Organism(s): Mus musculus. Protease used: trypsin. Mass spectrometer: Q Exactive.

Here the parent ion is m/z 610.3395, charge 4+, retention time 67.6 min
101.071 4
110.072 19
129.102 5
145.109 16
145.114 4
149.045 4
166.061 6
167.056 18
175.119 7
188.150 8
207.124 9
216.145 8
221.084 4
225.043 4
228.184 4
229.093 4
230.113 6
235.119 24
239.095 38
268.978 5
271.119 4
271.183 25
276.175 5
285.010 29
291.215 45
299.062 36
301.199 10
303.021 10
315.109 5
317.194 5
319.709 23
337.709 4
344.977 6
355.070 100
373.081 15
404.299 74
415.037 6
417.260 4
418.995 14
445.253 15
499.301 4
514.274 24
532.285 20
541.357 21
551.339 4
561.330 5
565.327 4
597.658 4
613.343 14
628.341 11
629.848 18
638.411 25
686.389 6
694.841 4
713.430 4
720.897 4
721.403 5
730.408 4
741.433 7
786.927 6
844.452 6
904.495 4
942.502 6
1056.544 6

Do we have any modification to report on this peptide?
Yep: an iTRAQ 4-plex tag on the N-terminus, an iTRAQ 4-plex tag on K7 and an iTRAQ 4-plex tag on K18.

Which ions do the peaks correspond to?
y1 at 291.22; y2 at 404.30; y3 at 541.36; y3 2+ at 271.18; y4 at 638.41; y4 2+ at 319.71; y13 2+ at 904.50; b1 at 216.15; b2 at 317.19; b3 at 445.25; b4 at 532.29; b8 2+ at 565.33; b9 2+ at 629.85; b10 2+ at 686.39; b12 2+ at 786.93; b4-H2O at 514.27; b5-H2O at 613.34; b11-H2O 2+ at 720.90; a1 at 188.15; a3 at 417.26; internal PH-CO at 207.12; internal NN at 229.09; internal TQ at 230.11; internal PH at 235.12; internal PK[iTRAQ4plex]E at 499.30; internal PK[iTRAQ4plex]EE at 628.34; imm. Q at 101.07; imm. H at 110.07; intact tag at 145.11; b11-H2O 2+ iso1 at 721.40

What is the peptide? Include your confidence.
[iTRAQ4plex]-ATQSVPK[iTRAQ4plex]EEISNNNPHLK[iTRAQ4plex]
Probability: 99%

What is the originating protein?
GrpE protein homolog 1, mitochondrial (Grpel1, Q99LP6), residues 121 to 138.

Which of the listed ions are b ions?
b1, b2, b3, b4, b8, b9, b10 and b12.

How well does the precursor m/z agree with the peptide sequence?
Since the calculated m/z is 610.3395, the error works out to -0.1 ppm.

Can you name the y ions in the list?
y1, y2, y3, y4 and y13.